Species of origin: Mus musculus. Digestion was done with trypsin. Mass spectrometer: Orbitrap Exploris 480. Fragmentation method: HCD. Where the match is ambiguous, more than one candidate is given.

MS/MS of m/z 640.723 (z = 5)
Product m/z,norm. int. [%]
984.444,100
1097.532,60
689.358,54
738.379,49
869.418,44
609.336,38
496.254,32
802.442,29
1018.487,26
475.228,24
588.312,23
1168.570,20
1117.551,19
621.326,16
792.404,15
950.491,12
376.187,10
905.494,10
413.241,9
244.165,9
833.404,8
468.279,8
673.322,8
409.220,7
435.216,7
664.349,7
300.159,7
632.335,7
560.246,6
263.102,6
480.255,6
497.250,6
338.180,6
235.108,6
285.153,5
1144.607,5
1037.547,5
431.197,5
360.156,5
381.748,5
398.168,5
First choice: AM[Oxidation]QQQLAEYQELLDIKLALDMEISAYR (good)
Mods: oxidation on M2 | Theoretical neutral mass: 3198.5941 Da | Explained intensity: 53% | Cleavages seen: 9 of 26 | Organism: Mus musculus | Measured neutral mass: 3198.579 Da | Specificity: one end was not made by the enzyme
What each peak is: internal AY (235.108), y2 (338.180), y3 (409.220), internal LALD (413.241), internal ALDM (431.197), y7(2+) (435.216), y4 (496.254), y5 (609.336), y6 (738.379), y7 (869.418), y8 (984.444), y9 (1097.532), y10 (1168.570)